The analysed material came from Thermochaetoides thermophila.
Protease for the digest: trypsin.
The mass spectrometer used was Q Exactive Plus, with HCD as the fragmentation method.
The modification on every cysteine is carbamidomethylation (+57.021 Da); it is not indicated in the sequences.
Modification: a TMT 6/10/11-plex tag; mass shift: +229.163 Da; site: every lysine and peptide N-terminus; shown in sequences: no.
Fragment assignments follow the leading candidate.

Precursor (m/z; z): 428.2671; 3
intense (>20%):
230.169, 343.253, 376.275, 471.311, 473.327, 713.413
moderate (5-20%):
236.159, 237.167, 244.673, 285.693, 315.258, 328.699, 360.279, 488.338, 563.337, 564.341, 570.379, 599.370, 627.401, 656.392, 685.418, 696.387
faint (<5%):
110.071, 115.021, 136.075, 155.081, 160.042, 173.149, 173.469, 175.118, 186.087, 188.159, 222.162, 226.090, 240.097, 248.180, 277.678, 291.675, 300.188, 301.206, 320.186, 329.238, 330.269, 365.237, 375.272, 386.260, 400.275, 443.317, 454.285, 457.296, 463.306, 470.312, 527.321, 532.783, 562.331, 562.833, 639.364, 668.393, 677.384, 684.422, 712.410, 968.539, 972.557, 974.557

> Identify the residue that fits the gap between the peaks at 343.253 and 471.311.
Between the peaks lies a gap of 128.058, matching glutamine (Q), for which the residue mass is 128.059.

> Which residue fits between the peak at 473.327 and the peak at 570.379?
The observed gap, 97.052, agrees with the residue mass of proline (P), 97.053.

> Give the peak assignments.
[(376.28, "y1"), (473.33, "y2"), (237.17, "y2 2+"), (570.38, "y3"), (285.69, "y3 2+"), (627.40, "y4"), (684.42, "y5"), (343.25, "b1"), (471.31, "b2"), (599.37, "b3"), (656.39, "b4"), (713.41, "b5"), (454.29, "b2-NH3"), (639.36, "b4-NH3"), (696.39, "b5-NH3"), (315.26, "a1"), (443.32, "a2"), (685.42, "a5"), (155.08, "GP internal"), (186.09, "QG internal"), (230.17, "whole tag")]

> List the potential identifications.
IQQGGPPK
Confidence in the match: confident

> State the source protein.
methylcrotonoyl-CoA carboxylase (CTHT_0013320, G0S1E6, Chaetomium thermophilum), residues 122 to 129.

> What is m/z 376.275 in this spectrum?
m/z 376.275 is due to y1, that is, the last residue (K), charge 1+.

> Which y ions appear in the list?
y1, y2, y3, y4 and y5.